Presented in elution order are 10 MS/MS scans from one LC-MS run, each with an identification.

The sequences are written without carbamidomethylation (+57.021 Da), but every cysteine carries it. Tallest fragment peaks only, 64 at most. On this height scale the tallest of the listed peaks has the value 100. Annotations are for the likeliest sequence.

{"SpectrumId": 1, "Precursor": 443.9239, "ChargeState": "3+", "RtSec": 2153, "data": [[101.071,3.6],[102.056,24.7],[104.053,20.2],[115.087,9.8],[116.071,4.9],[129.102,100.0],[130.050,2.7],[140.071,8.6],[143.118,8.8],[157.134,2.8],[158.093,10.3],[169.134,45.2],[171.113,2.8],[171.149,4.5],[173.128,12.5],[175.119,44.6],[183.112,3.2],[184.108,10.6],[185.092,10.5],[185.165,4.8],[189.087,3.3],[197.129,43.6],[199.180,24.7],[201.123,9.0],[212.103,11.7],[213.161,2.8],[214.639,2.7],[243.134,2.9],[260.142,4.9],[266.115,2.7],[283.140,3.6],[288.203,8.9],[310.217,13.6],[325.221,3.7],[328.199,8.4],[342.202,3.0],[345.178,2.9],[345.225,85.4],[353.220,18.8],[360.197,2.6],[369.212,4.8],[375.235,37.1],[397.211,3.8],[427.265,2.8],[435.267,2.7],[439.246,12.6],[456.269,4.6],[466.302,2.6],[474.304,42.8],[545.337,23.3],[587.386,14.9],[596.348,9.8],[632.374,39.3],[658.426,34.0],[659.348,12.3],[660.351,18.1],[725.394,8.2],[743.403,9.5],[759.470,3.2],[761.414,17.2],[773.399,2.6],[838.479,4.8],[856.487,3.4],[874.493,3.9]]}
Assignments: immonium E 102.056, immonium M 104.053, y_1-17 158.093, y_1 175.119, b_2 260.142, y_2 288.203, int(KPV) 325.221, y_3-17 328.199, int(VIE) 342.202, int(STVG) 345.178, y_3 345.225, y_4-17 427.265, b_4 456.269, y_5 545.337, y_6 632.374, y_7-18 743.403, y_7 761.414, y_8-18 856.487, y_8 874.493
Proposed peptides:
* MKPVIESTVGIR (99%)

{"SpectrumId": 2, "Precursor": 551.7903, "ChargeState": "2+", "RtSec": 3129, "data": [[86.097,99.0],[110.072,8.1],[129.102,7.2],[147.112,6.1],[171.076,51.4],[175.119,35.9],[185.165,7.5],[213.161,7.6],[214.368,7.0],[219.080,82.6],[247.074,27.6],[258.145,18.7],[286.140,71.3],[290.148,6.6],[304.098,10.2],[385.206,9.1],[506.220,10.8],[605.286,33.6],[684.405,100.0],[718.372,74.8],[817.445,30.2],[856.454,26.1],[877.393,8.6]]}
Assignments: immonium L/I 86.097, y_1 175.119, int(LV-28) 185.165, int(LV) 213.161, a_3 258.145, b_3 286.140, y_2 290.148, b_4 385.206, y_4 506.220, y_5 605.286, b_7 684.405, y_6 718.372, y_7 817.445
Proposed peptides:
* DGLVIVSEDR (99%)

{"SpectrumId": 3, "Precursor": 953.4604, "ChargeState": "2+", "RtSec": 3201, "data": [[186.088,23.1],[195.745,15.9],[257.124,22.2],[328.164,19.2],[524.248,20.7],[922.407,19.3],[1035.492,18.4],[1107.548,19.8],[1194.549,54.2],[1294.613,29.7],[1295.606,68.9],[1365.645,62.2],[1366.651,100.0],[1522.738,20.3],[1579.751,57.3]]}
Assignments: int(AGG) 186.088, b_3 257.124, b_4 328.164, b_7-17 524.248, y_8 922.407, y_9 1035.492, y_12 1294.613, y_13 1365.645, y_13 13C 1366.651
Proposed peptides:
* AANAGGVATSALEMSQNASR (90%)

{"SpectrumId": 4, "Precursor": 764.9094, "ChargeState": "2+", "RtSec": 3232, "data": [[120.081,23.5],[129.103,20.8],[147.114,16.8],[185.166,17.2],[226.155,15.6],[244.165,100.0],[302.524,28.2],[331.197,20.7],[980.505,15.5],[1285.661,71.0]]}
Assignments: immonium F 120.081, y_1-18 129.103, y_1 147.114, y_2-18 226.155, y_2 244.165, y_3 331.197, b_9 980.505, b_12 1285.661
Proposed peptides:
* DAEGRPLLQFASPK (90%)

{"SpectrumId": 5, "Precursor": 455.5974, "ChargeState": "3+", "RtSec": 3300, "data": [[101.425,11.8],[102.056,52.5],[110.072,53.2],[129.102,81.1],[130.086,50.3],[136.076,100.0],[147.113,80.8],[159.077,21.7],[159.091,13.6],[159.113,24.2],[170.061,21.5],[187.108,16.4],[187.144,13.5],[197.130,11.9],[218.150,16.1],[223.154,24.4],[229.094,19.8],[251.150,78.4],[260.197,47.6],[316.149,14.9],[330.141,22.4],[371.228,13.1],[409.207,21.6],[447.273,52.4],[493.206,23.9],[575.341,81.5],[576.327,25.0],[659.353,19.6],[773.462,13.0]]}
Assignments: immonium E 102.056, immonium H 110.072, y_1-18 129.102, y_1-17 130.086, y_1 147.113, int(SV-28) 159.113, int(SV) 187.108, int(PV) 197.130, a_2 223.154, b_2 251.150, y_2 260.197, int(SVE) 316.149, y_3-18 371.228, b_4 447.273, y_5 575.341, b_6-18 659.353
Proposed peptides:
* HLPVETISVELK (90%)

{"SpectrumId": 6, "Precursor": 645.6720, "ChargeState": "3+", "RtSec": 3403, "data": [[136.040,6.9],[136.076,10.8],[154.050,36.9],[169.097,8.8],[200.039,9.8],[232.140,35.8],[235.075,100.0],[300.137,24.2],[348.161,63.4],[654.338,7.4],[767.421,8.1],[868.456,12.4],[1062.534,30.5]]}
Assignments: int(PA) 169.097, y_2 232.140, b_2 235.075, int(PAM) 300.137, b_3 348.161, y_6 654.338, y_7 767.421, y_8 868.456, y_10 1062.534
Proposed peptides:
* SM(+15.99)IIPAMLGHTIAVHDGR (90%)

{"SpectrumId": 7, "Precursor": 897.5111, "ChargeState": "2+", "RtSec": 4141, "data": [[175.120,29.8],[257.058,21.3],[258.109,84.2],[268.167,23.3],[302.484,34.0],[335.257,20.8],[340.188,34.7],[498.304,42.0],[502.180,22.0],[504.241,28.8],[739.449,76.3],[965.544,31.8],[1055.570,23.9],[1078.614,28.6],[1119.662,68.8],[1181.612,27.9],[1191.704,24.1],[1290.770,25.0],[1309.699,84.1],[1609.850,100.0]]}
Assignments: int(PEI) 340.188, b_4 498.304, y_4 504.241, b_7 739.449, b_9 965.544, y_9 1055.570, b_10 1078.614, b_11 1191.704, b_12 1290.770
Proposed peptides:
* RLIDLGAPEIIVNNEK (90%)

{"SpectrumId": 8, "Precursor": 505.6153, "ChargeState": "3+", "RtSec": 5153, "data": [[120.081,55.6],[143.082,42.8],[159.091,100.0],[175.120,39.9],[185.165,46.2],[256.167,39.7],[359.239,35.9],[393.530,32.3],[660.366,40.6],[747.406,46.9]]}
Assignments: b_2 143.082, immonium W 159.091, y_1 175.120, b_3 256.167, y_3 359.239, y_6 660.366, y_7 747.406
Proposed peptides:
* AALVWNLSTAELAR (85%)
* AALVWNISTAELAR (5%)
I/L variants: identical fragment masses.

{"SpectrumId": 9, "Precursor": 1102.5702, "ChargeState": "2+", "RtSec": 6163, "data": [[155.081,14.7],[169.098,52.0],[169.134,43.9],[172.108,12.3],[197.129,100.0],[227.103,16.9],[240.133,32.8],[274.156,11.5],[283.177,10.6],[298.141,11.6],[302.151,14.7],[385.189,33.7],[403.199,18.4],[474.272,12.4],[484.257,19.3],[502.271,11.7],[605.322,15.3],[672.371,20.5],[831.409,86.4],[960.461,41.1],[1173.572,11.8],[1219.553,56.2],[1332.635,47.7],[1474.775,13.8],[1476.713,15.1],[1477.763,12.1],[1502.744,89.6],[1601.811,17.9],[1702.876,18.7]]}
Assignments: int(PG) 155.081, int(EP) 227.103, int(PGF) 302.151, int(PGFT) 403.199, a_5 474.272, b_5-18 484.257, b_5 502.271, y_5 605.322, y_7 831.409, y_8 960.461, y_10 1219.553, y_11 1332.635, y_13 1502.744, y_14 1601.811, y_15 1702.876
Proposed peptides:
* LSPGFTVGILMQEPELDETK (90%)

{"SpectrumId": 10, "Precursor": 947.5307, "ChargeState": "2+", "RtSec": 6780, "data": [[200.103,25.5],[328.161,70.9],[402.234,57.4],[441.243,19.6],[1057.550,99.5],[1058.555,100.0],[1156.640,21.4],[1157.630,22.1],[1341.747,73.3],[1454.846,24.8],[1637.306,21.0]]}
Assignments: b_2 200.103, b_3 328.161, y_4 402.234, b_4 441.243, y_11 1057.550, y_11 13C 1058.555
Proposed peptides:
* AQQLLALVGLADLADSPAK (90%)

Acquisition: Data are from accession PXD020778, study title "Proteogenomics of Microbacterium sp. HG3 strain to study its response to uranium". organism=Microbacterium sp. The sample: strain: HG3. Digestion: trypsin. Acquisition was done on Q Exactive HF.